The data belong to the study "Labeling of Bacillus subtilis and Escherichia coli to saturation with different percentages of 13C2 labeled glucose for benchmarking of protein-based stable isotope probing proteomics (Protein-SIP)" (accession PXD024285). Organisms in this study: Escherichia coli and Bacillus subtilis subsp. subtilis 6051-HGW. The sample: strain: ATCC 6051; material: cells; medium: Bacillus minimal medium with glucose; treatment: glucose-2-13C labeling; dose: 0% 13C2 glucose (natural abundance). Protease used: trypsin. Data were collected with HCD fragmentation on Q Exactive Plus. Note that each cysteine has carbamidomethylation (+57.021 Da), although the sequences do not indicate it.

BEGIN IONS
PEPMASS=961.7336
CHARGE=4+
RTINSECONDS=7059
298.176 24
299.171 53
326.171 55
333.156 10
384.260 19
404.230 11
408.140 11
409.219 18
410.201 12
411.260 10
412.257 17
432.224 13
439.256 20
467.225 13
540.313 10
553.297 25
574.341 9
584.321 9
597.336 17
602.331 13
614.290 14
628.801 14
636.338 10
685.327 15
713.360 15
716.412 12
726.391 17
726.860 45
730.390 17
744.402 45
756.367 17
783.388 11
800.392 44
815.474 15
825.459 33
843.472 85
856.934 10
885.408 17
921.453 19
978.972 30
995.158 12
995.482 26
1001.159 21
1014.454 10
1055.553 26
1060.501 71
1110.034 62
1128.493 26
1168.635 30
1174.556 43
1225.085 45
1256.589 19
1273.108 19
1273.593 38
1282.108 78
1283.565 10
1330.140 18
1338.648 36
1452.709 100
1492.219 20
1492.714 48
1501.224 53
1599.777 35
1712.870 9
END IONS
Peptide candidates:
- IQGIGAGFVPDILNTEVYDEIFPVKNEEAFEYAR | 99%
PTMs: none
Chemical formula: C177H263N41O55
Calculated monoisotopic mass: 3842.9043 Da
Error: +0.3 ppm
Intensity explained: 87%
Backbone bonds with an ion: 25 of 33
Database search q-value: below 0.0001
Protein: Cysteine synthase (cysK, P37887)
Position in protein: 221-254
Protein's organism: Bacillus subtilis
Observed mass: 3842.905 Da
What each peak is:
m/z 409.219: y3
m/z 685.327: y5
m/z 756.367: y6
m/z 885.408: y7
m/z 1014.454: y8
m/z 1128.493: y9
m/z 1256.589: y10
m/z 628.801: y10(2+)
m/z 1452.709: y12
m/z 726.860: y12(2+)
m/z 1599.777: y13
m/z 800.392: y13(2+)
m/z 1712.870: y14
m/z 856.934: y14(2+)
m/z 921.453: y15(2+)
m/z 978.972: y16(2+)
m/z 1060.501: y17(2+)
m/z 1110.034: y18(2+)
m/z 1174.556: y19(2+)
m/z 1225.085: y20(2+)
m/z 1282.108: y21(2+)
m/z 1338.648: y22(2+)
m/z 1501.224: y25(2+)
m/z 1001.159: y25(3+)
m/z 299.171: b3
m/z 412.257: b4
m/z 540.313: b6
m/z 597.336: b7
m/z 744.402: b8
m/z 843.472: b9
m/z 1055.553: b11
m/z 1168.635: b12
m/z 1273.108: y21-18(2+)
m/z 1273.593: y21-17(2+)
m/z 1330.140: y22-17(2+)
m/z 1492.219: y25-18(2+)
m/z 1492.714: y25-17(2+)
m/z 726.391: b8-18
m/z 825.459: b9-18
m/z 384.260: a4
m/z 716.412: a8
m/z 815.474: a9
m/z 326.171: int(PDI)
m/z 333.156: int(GAGF)
m/z 408.140: int(YDE)
m/z 439.256: int(PDIL)
m/z 553.297: int(PDILN)